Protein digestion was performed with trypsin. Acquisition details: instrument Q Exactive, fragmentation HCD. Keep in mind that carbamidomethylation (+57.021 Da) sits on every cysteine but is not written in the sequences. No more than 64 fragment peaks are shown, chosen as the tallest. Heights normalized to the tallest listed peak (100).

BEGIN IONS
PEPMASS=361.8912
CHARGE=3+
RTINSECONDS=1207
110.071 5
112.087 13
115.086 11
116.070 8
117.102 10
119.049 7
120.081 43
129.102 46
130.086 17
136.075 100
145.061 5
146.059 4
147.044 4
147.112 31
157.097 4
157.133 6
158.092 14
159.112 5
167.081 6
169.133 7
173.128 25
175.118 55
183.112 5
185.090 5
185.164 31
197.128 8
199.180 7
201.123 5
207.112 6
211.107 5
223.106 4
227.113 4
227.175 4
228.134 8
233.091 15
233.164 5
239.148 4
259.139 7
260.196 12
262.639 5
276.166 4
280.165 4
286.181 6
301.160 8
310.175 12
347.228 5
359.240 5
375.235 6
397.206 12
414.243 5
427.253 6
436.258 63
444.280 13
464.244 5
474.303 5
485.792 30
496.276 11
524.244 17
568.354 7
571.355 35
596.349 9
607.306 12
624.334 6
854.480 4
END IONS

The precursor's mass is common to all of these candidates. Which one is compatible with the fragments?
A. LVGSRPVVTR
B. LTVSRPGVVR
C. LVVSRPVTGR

LVGSRPVVTR, option A. Ion matches (b and y): 8 for A, 2 for B and 3 for C.

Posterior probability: 99%
Annotation:
175.118 y1 +R
276.166 y2 +T
375.235 y3 +V
474.303 y4 +V
571.355 y5 +P
286.181 y5 2+
436.258 y8 2+ +GSR
485.792 y9 2+ +V
158.092 y1-NH3
259.139 y2-NH3
854.480 y8-NH3
427.253 y8-H2O 2+
185.164 a2
301.160 GSR internal
112.087 Imm-R-NH3